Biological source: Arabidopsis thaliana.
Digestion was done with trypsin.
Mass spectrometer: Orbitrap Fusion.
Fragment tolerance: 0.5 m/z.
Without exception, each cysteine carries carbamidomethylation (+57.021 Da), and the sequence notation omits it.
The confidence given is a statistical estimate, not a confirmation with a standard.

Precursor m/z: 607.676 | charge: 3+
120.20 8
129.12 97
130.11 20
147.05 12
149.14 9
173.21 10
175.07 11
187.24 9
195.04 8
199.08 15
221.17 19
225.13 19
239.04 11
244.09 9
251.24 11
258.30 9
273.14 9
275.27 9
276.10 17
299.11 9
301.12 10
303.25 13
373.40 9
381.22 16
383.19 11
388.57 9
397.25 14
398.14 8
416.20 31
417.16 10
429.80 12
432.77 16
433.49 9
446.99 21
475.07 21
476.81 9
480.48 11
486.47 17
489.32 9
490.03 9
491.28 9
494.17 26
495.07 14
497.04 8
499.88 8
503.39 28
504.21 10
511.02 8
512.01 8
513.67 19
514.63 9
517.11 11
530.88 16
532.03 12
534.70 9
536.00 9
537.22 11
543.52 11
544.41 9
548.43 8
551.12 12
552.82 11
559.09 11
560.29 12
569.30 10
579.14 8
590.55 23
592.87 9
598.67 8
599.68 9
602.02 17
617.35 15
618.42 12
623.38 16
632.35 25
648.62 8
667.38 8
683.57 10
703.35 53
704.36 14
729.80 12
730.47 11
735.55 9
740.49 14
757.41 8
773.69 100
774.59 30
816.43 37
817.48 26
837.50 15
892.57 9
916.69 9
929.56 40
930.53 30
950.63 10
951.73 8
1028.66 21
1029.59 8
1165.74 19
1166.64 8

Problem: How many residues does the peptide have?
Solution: Length: 17 residues.

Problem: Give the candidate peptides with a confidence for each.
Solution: FKSGVHHVLIATDVAAR, probability 99%

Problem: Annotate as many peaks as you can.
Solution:
y1 175.07
b2 276.10
b7++ or b11+++ 397.25
y4 416.20
y4 13C 417.16
b8++ 446.99
a5 491.28
b9++ 503.39
y6 632.35
y7 703.35
y7 13C 704.36
y15++ 773.69
y8 816.43
y16++ 837.50
b8 892.57
y9 929.56
y9 13C 930.53
y10 1028.66
y10 13C 1029.59
y11 1165.74
y11 13C 1166.64

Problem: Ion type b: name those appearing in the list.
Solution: b2, b8 and b9.

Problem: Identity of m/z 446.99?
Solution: m/z 446.99, ion b8++, the first 8 residues (FKSGVHHV), charge 2+.

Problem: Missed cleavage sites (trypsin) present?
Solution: The enzyme failed to cut after K2, giving a count of 1.